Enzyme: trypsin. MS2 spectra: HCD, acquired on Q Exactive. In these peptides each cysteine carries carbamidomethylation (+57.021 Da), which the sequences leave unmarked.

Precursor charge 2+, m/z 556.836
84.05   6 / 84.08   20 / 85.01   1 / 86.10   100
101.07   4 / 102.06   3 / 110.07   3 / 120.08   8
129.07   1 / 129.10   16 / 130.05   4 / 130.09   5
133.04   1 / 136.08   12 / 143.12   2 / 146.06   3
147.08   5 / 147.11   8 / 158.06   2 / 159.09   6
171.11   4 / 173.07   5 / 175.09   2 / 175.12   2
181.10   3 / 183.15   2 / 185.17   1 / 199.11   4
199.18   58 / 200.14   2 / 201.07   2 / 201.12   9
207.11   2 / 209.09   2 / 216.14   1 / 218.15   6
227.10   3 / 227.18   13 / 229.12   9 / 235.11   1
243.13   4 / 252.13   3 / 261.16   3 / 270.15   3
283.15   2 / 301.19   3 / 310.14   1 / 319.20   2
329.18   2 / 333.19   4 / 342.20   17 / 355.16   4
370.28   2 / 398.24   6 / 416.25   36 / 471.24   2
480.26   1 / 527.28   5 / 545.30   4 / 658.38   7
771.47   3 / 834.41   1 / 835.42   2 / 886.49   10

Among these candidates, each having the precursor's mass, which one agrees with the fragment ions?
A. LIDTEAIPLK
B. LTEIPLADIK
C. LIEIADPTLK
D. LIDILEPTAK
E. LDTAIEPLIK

The answer is D.

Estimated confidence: confident
Peaks accounted for: Imm-E-H2O = 84.05, Imm-K-NH3 = 84.08, Imm-L/I = 86.10, Imm-E = 102.06, y1-H2O = 129.10, y1-NH3 = 130.09, y1 = 147.11, int. PT-CO = 171.11, int. PT-H2O = 181.10, int. PT = 199.11, a2 = 199.18, y2-H2O = 200.14, y2-NH3 = 201.12, int. EP-H2O = 209.09, y2 = 218.15, int. EP = 227.10, b2 = 227.18, int. ID = 229.12, int. LE = 243.13, int. PTA-H2O = 252.13, int. PTA = 270.15, y3-H2O = 301.19, y3 = 319.20, b3 = 342.20, y4-H2O = 398.24, y4 = 416.25, int. DILE = 471.24, y5-H2O = 527.28, y5 = 545.30, y6 = 658.38, y7 = 771.47, y8 = 886.49